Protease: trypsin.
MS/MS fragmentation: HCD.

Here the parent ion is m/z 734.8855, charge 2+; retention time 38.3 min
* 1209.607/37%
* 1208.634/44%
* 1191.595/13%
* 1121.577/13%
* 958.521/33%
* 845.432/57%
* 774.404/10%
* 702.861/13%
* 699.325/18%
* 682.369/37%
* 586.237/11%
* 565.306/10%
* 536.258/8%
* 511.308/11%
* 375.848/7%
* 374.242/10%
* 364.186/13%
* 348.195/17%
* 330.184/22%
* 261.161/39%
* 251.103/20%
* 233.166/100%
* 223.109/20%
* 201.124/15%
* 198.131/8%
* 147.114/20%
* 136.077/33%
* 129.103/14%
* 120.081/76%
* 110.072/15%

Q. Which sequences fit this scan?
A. FISYLYGNHNIK (99%)

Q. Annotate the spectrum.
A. 110.072 imm. H; 120.081 imm. F; 129.103 y1-H2O; 136.077 imm. Y; 147.114 y1; 201.124 internal-IS; 223.109 internal-SY-CO; 233.166 a2; 251.103 internal-SY; 261.161 b2; 330.184 b3-H2O; 348.195 b3; 364.186 internal-ISY; 374.242 y3; 511.308 y4; 682.369 y6; 845.432 y7; 958.521 y8; 1121.577 y9; 1191.595 y10-NH3

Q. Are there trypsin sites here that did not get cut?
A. The peptide contains none.

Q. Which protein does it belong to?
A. Asparagine--tRNA ligase, mitochondrial (SLM5, P25345), residues 466 to 477.

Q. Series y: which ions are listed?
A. y1, y3, y4, y6, y7, y8 and y9.

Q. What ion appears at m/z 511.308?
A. The ion observed at m/z 511.308 is y4. It represents the last 4 residues (HNIK), charge 1+.